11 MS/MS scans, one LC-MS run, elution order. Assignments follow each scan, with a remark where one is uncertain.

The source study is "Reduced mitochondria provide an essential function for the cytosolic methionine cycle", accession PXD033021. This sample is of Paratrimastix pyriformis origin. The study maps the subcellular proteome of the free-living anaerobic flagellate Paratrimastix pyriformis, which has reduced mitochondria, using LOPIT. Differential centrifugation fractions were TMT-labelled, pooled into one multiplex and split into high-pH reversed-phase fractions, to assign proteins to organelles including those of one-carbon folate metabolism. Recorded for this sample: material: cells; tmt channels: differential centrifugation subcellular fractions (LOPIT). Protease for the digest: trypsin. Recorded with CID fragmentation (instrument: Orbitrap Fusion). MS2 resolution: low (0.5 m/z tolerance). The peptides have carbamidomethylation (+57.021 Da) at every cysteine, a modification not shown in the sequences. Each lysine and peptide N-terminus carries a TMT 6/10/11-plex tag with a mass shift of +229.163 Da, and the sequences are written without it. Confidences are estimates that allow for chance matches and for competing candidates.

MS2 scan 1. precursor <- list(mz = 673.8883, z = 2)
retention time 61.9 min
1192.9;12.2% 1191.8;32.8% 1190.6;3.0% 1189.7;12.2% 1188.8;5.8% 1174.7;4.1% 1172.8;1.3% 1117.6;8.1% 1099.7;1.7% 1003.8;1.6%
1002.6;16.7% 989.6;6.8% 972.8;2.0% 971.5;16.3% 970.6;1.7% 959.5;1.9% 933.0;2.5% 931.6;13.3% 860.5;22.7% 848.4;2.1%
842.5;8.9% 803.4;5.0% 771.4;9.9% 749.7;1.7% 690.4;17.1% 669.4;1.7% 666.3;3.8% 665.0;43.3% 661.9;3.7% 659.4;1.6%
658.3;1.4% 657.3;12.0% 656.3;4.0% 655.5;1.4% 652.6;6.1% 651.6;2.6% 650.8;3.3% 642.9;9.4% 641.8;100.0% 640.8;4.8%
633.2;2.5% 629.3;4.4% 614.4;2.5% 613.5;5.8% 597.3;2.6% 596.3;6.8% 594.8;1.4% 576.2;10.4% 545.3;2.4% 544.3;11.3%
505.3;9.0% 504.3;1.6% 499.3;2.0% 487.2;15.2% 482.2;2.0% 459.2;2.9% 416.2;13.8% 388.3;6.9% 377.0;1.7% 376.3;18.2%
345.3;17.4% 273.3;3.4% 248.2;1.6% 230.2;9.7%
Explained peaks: y1 (376.3), y2 (505.3), y3 (576.2), y4 (690.4), y5 (803.4), y6 (860.5), y7 (931.6), y8 (1002.6), b1 (345.3), b2 (416.2), b3 (487.2), b4 (544.3), b5 (657.3), b6 (771.4), b7 (842.5), b8 (971.5), a2 (388.3), a3 (459.2), a5 (629.3), parent-H2O++ (665.0), b4 isotope (545.3), b5 isotope (658.3)
Peptide call: DAAGLNAEK
Confidence: 99%
Close rivals: none close
PTMs: only the fixed ones
Theoretical neutral mass: 1345.7607 Da
Matched intensity: 49%
Termini: one end was not made by the enzyme

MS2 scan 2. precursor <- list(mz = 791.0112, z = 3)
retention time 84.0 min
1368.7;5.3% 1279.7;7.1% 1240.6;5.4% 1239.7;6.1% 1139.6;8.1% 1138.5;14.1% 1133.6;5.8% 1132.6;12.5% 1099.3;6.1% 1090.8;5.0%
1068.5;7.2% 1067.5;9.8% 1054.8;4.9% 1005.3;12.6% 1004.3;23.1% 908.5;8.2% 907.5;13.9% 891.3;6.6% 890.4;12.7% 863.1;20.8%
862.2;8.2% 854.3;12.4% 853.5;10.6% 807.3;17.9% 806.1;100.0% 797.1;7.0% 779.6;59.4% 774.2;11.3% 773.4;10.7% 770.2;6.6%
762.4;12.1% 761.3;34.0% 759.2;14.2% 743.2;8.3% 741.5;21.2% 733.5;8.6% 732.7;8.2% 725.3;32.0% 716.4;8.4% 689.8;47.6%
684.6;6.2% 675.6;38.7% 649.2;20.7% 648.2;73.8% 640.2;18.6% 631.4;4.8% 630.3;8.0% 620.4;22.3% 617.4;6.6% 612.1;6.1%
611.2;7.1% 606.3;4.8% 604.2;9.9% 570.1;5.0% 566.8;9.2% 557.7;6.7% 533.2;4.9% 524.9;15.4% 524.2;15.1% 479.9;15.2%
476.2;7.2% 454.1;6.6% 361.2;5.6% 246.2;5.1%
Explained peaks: y2 (246.2), y3 (361.2), y4 (476.2), y5 (533.2), y6 (648.2), y7 (761.3), y8 (890.4), y9 (1004.3), y10 (1132.6), y10++ (566.8), y11++ (617.4), b3 (604.2), b6 (907.5), b7 (1067.5), b8 (1138.5), b9 (1239.7), b9++ (620.4), b10++ (684.6), b11++ (741.5), b12++ (806.1), y6-H2O (630.3), y7-H2O (743.2), y10-H2O++ (557.7), b9-H2O++ (611.2), b13-H2O++ (853.5), b4 or b10-H2O++ (675.6), y13++ or b11-H2O++ (732.7), y6 isotope (649.2), y7 isotope (762.4), y8 isotope (891.3), b6 isotope (908.5), y9 isotope (1005.3), b7 isotope (1068.5), y10 isotope (1133.6), b8 isotope (1139.6), b9 isotope (1240.6)
Peptide call: CDVAMTCATQNELN[Deamidated]GDDAR
Confidence: 98%
Close rivals: none close
PTMs: deamidation on N14
Theoretical neutral mass: 2370.0089 Da
Matched intensity: 60%

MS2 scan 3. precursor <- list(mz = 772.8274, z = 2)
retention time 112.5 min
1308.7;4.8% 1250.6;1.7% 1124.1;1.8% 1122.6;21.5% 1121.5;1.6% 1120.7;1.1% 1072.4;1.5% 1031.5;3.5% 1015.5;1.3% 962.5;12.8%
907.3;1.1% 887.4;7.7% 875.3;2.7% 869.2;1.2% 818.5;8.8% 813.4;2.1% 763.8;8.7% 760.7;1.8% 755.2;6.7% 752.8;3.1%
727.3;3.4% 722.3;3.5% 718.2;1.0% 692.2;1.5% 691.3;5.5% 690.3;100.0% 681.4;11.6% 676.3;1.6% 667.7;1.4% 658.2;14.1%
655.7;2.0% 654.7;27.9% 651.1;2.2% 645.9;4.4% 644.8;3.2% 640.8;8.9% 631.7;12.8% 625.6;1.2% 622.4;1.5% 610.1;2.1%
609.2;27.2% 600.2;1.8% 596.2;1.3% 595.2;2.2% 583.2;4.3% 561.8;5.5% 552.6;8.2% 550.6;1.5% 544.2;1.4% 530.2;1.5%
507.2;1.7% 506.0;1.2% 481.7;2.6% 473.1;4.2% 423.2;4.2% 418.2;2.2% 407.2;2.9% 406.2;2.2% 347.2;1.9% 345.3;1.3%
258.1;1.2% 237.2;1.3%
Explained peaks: y3 (423.2), y4 (583.2), y6 (727.3), y7 (887.4), b2 (473.1), b4 (658.2), b5 (818.5), b6 (875.3), b7 (962.5), b8 (1122.6), b9 (1308.7), y3-NH3 (406.2), parent-H2O++ (763.8)
Peptide call: DQGQCGSCWAF
Confidence: 99%
Close rivals: none close
PTMs: only the fixed ones
Theoretical neutral mass: 1543.6387 Da
Matched intensity: 26%
Termini: one end was not made by the enzyme

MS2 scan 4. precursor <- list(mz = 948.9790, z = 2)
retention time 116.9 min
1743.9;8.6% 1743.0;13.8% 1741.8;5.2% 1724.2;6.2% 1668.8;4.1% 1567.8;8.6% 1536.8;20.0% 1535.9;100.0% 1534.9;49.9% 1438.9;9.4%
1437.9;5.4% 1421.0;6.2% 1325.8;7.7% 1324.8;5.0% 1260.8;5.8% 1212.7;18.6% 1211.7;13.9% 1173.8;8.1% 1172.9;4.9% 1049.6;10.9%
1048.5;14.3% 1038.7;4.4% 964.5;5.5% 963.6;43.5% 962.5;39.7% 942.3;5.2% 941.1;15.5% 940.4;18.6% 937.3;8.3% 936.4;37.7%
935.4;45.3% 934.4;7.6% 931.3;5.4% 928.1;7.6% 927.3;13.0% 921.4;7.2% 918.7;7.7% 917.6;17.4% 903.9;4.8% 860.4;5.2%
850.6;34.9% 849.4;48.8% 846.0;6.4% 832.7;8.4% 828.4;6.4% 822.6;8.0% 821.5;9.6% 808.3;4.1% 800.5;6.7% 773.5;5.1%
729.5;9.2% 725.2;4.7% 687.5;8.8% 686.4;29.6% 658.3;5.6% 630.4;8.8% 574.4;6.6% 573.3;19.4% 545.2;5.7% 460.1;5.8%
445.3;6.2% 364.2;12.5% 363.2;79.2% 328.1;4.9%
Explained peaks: y3 (363.2), y6 (725.2), y8 (935.4), y9 (1048.5), y10 (1211.7), b3 (445.3), b4 (573.3), b5 (686.4), b6 (849.4), b7 (962.5), b9 (1172.9), b12 (1534.9), y4-H2O (460.1), a5 (658.3), a6 (821.5), y3 isotope (364.2), b4 isotope (574.4), b5 isotope (687.5), y9 isotope (1049.6)
Peptide call: TGGQLYLPLSCN[Deamidated]GMR
Confidence: 98%
Close rivals: none close
PTMs: deamidation on N12
Theoretical neutral mass: 1895.9436 Da
Matched intensity: 43%

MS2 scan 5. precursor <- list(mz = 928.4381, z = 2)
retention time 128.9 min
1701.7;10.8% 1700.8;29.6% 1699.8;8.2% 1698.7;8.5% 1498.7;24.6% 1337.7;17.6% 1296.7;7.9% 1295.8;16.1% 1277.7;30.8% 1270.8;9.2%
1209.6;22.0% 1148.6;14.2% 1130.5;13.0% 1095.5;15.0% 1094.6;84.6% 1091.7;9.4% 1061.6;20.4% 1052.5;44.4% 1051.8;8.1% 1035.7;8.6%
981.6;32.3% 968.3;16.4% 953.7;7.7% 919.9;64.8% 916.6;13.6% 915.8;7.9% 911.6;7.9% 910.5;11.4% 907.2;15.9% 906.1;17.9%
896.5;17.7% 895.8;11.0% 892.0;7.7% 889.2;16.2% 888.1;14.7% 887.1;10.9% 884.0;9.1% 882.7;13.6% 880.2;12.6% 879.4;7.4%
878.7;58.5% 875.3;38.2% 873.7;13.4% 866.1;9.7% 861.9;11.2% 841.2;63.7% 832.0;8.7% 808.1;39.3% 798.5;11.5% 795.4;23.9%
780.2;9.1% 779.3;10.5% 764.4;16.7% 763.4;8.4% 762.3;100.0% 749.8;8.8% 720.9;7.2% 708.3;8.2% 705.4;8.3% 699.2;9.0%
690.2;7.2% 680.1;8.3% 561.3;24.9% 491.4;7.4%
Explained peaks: y5 (561.3), y6 (708.3), y7 (795.4), y8 (981.6), y9 (1094.6), y10 (1209.6), y11 (1337.7), b4 (762.3), b5 (875.3), b6 (1061.6), b7 (1148.6), b8 (1295.8), y6-H2O (690.2), b7-H2O (1130.5), b8-H2O (1277.7), b4 isotope (763.4), y9 isotope (1095.5), b8 isotope (1296.7)
Peptide call: Q[Deamidated]CQDIWSFPMTGR
Confidence: 55%
Close rivals: QCQ[Deamidated]DIWSFPMTGR - 40%
Same sequence; the site is what is uncertain.

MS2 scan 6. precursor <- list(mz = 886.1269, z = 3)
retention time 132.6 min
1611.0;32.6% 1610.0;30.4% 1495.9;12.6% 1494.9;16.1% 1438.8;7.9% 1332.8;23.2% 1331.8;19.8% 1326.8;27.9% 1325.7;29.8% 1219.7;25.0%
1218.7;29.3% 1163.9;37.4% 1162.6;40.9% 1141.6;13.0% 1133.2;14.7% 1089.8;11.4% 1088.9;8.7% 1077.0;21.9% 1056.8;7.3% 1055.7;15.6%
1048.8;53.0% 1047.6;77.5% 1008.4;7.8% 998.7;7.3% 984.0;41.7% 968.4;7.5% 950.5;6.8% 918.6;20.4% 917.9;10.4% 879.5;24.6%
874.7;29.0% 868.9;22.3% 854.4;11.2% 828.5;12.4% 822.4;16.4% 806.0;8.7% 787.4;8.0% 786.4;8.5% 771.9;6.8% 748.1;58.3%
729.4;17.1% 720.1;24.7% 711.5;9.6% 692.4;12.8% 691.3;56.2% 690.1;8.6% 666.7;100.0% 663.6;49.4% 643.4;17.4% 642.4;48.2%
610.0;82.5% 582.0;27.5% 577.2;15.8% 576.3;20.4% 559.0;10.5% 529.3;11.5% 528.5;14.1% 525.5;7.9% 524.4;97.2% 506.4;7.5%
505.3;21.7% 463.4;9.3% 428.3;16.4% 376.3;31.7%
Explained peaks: y1 (376.3), y2 (505.3), y3 (576.3), y4 (691.3), y5 (822.4), y6 (879.5), y7 (950.5), y8 (1047.6), y8++ (524.4), y9 (1162.6), y9++ (582.0), y10 (1325.7), y10++ (663.6), y11 (1438.8), y11++ (720.1), y17++ (1008.4), b2 (428.3), b4 (642.4), b5 (729.4), b6 (786.4), b8 (998.7), b9 (1055.7), b9++ (528.5), b10 (1218.7), b10++ (610.0), b11 (1331.8), b11++ (666.7), b12 (1494.9), b12++ (748.1), b13 (1610.0), b14++ (854.4), b16++ (917.9), b17++ (984.0), b5-H2O or y11-NH3++ (711.5), y2 isotope (506.4), b4 isotope (643.4), y4 isotope (692.4), y8 isotope (1048.8), b9 isotope (1056.8), b10 isotope (1219.7), y10 isotope (1326.8), b12 isotope (1495.9), b13 isotope (1611.0)
Peptide call: VVTISGPDGYIYDPAGMN[Deamidated]AEK
Confidence: 95%
Close rivals: none close
PTMs: deamidation on N18
Theoretical neutral mass: 2655.3508 Da
Matched intensity: 80%

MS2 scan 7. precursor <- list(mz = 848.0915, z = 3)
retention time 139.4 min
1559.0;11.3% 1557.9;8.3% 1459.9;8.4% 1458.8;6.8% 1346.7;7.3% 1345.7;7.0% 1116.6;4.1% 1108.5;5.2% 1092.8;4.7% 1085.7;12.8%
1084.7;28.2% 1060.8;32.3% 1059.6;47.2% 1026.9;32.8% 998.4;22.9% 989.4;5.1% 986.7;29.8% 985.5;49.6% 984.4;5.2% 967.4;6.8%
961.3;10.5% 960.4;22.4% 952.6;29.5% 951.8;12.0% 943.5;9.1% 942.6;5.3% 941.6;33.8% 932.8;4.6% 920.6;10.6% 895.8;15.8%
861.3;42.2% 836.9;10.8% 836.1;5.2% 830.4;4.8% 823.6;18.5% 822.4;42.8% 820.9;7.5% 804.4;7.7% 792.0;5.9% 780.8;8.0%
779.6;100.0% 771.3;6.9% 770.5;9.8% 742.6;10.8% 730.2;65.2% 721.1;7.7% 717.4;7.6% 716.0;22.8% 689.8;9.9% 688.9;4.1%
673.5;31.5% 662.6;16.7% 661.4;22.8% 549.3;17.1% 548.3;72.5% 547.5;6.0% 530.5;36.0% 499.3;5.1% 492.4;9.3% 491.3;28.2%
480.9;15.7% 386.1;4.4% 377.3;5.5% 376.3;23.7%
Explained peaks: no ion series assigned
Peptide call: none found

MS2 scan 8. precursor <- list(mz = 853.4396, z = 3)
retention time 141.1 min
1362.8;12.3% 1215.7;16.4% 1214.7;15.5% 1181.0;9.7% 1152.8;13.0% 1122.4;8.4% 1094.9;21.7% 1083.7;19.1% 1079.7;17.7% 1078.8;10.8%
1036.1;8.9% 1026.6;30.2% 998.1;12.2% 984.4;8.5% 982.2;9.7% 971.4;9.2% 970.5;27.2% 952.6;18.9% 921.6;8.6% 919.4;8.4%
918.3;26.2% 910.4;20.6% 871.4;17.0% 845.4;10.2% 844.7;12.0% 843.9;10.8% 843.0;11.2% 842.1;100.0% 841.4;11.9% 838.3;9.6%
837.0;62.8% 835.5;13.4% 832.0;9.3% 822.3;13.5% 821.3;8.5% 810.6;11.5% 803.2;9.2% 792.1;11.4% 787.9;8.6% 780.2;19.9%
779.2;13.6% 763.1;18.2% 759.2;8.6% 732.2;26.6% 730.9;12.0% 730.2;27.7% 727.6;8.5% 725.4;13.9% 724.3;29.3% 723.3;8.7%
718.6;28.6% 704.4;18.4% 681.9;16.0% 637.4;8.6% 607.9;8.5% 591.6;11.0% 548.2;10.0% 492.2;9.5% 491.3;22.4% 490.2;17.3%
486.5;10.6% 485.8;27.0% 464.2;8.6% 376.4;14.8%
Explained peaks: y1 (376.4), y2 (490.2), y3 (637.4), y4 (724.3), y6++ (491.3), b7 (871.4), b8 (970.5), y5-H2O or y12-H2O++ (835.5), y12++ or b14-H2O++ (844.7), b16-H2O++ or b8-H2O (952.6), y4 isotope (725.4), b8 isotope (971.4)
Peptide call: DAN[Deamidated]GAVLVYDITDQESFNK
Confidence: 80%
Close rivals: none of these - 20%

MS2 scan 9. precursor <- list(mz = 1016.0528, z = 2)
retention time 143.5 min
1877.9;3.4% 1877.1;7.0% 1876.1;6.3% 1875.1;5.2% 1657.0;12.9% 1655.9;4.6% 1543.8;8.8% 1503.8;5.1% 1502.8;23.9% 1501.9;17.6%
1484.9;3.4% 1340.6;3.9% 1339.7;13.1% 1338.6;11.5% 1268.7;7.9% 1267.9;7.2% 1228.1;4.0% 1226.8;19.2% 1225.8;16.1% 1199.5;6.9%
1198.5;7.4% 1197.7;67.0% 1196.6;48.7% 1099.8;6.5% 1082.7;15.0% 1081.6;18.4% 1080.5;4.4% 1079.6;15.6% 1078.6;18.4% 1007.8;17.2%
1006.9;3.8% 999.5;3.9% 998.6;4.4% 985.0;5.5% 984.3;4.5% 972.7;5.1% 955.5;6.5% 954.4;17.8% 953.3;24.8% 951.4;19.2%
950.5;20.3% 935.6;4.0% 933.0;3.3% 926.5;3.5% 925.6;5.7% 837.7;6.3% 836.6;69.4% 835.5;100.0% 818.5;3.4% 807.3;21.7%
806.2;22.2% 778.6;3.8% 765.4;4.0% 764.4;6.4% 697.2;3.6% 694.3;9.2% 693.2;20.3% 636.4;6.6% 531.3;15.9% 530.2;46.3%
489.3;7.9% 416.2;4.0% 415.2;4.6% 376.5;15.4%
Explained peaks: y1 (376.5), y2 (489.3), y3 (636.4), y5 (764.4), y6 (835.5), y7 (950.5), y9 (1078.6), y10 (1225.8), y12 (1501.9), b2 (415.2), b3 (530.2), b4 (693.2), b5 (806.2), b6 (953.3), b8 (1081.6), b9 (1196.6), b14 (1655.9), y6-NH3 (818.5), y12-NH3 (1484.9), b6-H2O (935.6), a6 (925.6), b11 or y11 (1338.6), b3 isotope (531.3), b4 isotope (694.3), y5 isotope (765.4), y6 isotope (836.6), b6 isotope (954.4), y9 isotope (1079.6), b8 isotope (1082.7)
Peptide call: GQDYLFGAN[Deamidated]AAGFLK
Confidence: 99%
Close rivals: none close
PTMs: deamidation on N9
Theoretical neutral mass: 2030.0879 Da
Matched intensity: 63%

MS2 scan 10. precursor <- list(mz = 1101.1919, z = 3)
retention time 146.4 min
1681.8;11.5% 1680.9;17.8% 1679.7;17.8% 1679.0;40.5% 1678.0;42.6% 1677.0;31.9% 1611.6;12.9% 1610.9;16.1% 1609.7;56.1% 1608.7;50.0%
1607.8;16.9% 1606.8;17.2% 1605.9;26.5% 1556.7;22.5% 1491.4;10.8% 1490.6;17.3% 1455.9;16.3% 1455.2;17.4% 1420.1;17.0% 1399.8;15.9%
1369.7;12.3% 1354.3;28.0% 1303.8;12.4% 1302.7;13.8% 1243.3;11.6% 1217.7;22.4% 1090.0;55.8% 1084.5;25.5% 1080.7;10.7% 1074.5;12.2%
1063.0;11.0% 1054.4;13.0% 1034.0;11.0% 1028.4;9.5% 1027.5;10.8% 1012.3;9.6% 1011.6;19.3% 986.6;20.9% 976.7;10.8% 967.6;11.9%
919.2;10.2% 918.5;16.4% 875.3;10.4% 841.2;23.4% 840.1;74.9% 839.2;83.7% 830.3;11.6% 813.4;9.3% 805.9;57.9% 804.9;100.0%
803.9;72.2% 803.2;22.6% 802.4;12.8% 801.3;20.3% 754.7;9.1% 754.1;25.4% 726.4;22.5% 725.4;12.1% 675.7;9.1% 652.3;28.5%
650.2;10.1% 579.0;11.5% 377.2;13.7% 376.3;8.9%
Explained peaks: y3 (377.2), b5 (801.3), b7 (1027.5), b10 (1302.7), b13 (1605.9), b14 (1677.0), b8-H2O (1080.7), b14++ or y17-H2O++ (839.2), b5 isotope (802.4), b10 isotope (1303.8), b13 isotope (1606.8)
Peptide call: LCALNPEAGFFGVAPGTSNESNGNAM[Oxidation]AAMR picked at isotope +2
Confidence: 30%
Close rivals: LCALNPEAGFFGVAPGTSNESNGNAMAAM[Oxidation]R picked at isotope +2 - 15%; LCALNPEAGFFGVAP[Oxidation]GTSNESNGNAMAAMR picked at isotope +2 - 5%; LCALNPEAGFFGVAPGTSNESN[Deamidated]GNAM[Oxidation]AAMR picked at isotope +1 - 5%; none of these - 45%

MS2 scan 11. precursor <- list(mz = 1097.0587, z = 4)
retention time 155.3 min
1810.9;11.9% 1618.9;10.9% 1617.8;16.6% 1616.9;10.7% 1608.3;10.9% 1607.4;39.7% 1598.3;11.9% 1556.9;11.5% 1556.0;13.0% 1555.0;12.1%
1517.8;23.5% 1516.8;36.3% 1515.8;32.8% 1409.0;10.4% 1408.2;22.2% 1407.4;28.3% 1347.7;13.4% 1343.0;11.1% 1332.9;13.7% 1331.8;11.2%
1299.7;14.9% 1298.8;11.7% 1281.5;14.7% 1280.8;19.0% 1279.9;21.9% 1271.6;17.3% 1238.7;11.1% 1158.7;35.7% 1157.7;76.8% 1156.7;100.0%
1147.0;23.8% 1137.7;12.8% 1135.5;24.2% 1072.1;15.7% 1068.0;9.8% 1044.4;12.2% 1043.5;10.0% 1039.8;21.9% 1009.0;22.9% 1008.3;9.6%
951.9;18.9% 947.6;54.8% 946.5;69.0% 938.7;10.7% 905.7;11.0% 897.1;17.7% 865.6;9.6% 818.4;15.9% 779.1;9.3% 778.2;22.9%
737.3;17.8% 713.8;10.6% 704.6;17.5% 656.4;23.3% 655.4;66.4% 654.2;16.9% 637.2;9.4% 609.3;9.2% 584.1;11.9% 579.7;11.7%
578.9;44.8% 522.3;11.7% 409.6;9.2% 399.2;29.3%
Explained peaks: y14 (1515.8), y15 (1616.9), b6 (818.4), b7 (946.5), b8 (1043.5), b9 (1156.7), b9++ (578.9), y6 or b5 (655.4), b9 isotope (1157.7), y14 isotope (1516.8)
Peptide call: SAPVAYQPIPTAEPSAPPM[Oxidation]GVPAEYTPSPSSYNQPQVQAL picked at isotope +2
Confidence: 60%
Close rivals: SAPVAYQPIPTAEPSAPPM[Oxidation]GVPAEYTPSPSSYN[Deamidated]QPQVQAL picked at isotope +1 - 10%; SAPVAYQPIPTAEPSAPPM[Oxidation]GVPAEYTPSPSSYNQPQVQ[Deamidated]AL picked at isotope +1 - 10%; SAPVAYQPIPTAEPSAPPM[Oxidation]GVPAEYTPSPSSYNQPQ[Deamidated]VQAL picked at isotope +1 - 10%; none of these - 10%
A deamidated peptide is hard to tell from a heavier isotope of the unmodified one.